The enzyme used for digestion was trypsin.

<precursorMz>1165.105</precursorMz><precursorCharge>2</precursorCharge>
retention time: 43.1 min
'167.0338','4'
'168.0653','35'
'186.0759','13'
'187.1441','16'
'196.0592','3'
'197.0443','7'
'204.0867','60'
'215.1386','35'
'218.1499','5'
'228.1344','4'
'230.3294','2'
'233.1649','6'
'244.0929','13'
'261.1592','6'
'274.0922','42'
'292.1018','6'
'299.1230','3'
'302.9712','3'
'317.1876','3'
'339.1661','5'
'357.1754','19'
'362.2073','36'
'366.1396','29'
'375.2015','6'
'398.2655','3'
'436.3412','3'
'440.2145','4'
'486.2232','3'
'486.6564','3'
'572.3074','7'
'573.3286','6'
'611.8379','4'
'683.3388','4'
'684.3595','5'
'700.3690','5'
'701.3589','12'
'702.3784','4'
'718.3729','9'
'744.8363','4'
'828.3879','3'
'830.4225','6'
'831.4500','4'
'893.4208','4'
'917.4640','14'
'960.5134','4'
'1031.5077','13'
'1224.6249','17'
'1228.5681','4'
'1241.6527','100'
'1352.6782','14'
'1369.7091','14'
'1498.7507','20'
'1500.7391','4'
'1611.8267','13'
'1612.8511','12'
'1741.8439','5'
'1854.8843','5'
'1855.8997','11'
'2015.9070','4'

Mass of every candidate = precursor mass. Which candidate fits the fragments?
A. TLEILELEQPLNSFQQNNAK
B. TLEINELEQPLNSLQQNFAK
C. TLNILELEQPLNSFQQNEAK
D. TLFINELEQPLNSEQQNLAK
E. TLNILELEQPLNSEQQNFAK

Candidate D, TLFINELEQPLNSEQQNLAK.

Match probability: 98%
Ion assignments: 218.1499 y2 | 573.3286 y5 | 830.4225 y7 | 917.4640 y8 | 1031.5077 y9 | 1241.6527 y11 | 1369.7091 y12 | 1498.7507 y13 | 1611.8267 y14 | 1854.8843 y16 | 215.1386 b2 | 362.2073 b3 | 718.3729 b6 | 831.4500 b7 | 960.5134 b8 | 684.3595 y6-NH3 | 1224.6249 y11-NH3 | 1352.6782 y12-NH3 | 572.3074 b5-NH3 | 700.3690 b6-H2O | 701.3589 b6-NH3 | 187.1441 a2 | 228.1344 internal-IN | 233.1649 internal-LF-CO | 244.0929 internal-NE | 261.1592 internal-LF | 339.1661 internal-INE-H2O | 357.1754 internal-INE | 375.2015 internal-FIN